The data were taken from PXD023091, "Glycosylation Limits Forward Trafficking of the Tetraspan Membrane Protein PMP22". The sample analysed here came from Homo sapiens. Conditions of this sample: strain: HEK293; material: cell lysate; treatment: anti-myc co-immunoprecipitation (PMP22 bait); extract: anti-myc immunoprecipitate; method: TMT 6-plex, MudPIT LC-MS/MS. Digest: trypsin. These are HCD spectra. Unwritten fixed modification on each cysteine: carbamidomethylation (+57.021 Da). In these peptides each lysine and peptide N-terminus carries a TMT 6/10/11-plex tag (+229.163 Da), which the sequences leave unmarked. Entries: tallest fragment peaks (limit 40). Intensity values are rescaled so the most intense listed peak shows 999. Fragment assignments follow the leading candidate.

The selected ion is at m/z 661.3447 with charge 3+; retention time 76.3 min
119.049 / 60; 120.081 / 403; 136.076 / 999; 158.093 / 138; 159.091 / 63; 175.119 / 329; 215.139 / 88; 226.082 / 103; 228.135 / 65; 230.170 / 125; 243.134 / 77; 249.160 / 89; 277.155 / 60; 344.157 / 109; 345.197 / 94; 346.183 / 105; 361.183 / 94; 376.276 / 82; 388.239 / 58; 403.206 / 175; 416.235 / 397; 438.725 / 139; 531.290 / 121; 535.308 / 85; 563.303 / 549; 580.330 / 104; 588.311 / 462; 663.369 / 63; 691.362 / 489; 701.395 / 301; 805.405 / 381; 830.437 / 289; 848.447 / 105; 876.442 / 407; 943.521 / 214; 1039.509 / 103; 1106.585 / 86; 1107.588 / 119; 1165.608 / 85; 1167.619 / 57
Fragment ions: {"y1": 175.119, "y3": 361.183, "y5": 531.290, "y6": 588.311, "y7": 701.395, "y8": 830.437, "y9": 943.521, "y10": 1106.585, "b1": 345.197, "b2": 416.235, "b3": 563.303, "b4": 691.362, "b5": 805.405, "b6": 876.442, "b7": 1039.509, "y1-NH3": 158.093, "y3-NH3": 344.157, "a2": 388.239, "a3": 535.308, "a4": 663.369, "a6": 848.447, "int(LE-CO)": 215.139, "int(LGG)": 228.135, "int(LE)": 243.134, "int(YL-CO)": 249.160, "int(YL)": 277.155, "imm. F": 120.081, "imm. Y": 136.076, "intact tag": 230.170, "y10 isotope": 1107.588}
Leading candidate: DAFQNAYLELGGLGER
ID confidence: 99%
Mods: only the fixed ones; Monoisotopic mass: 1981.0108 Da; Error: +0.7 ppm; Share of listed intensity explained: 88%; Cleavages seen: 13 of 15; Organism: Homo sapiens; Precursor neutral mass: 1981.012 Da